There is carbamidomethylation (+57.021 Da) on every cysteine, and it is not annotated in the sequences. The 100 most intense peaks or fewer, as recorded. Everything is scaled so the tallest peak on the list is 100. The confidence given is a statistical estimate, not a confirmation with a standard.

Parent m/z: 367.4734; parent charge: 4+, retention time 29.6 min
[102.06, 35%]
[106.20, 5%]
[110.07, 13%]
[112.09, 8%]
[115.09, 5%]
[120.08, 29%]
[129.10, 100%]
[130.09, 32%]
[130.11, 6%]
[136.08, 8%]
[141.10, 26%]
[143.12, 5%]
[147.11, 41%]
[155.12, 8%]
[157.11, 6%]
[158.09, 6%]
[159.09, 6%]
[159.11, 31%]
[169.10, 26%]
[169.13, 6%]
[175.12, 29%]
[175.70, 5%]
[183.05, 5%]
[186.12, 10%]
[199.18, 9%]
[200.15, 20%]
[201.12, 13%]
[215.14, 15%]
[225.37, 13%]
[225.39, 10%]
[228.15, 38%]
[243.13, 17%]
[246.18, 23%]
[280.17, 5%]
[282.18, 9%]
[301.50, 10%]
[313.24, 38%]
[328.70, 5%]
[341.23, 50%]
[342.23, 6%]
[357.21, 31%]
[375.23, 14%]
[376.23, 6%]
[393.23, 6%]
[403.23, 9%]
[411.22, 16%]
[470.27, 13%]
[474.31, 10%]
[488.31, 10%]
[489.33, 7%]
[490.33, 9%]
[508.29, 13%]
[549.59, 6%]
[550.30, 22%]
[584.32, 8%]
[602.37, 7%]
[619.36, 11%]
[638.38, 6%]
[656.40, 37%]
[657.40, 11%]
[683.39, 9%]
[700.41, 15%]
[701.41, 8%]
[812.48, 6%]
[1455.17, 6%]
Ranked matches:
1. RALENVKPALEVK, very high, 99%
Theoretical neutral mass: 1465.8617 Da
Precursor mass error: +1.9 ppm
Share of listed intensity explained: 55%
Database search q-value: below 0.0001
Neutral mass: 1465.864 Da
Order not fixed by the main ion series: R1-A2, P8-A9
Matched peaks: 102.06 E immonium, 112.09 R-NH3 immonium, 129.10 y1-H2O, 130.09 y1-NH3, 130.11 y1-H2O M+1, 147.11 y1, 200.15 a2, 228.15 b2, 246.18 y2, 282.18 int(PAL), 313.24 a3, 328.70 y6²⁺, 341.23 b3, 342.23 b3 M+1, 357.21 y3-H2O, 375.23 y3, 376.23 y3 M+1, 411.22 int(PALE), 470.27 b4, 488.31 y4, 584.32 b5, 638.38 y6-H2O, 656.40 y6, 683.39 b6

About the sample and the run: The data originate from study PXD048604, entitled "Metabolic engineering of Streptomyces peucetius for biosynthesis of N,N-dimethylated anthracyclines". organism=Streptomyces peucetius subsp. caesius. The enzyme used for digestion was trypsin. Peptides were fragmented with HCD and the spectra were recorded on Q Exactive HF.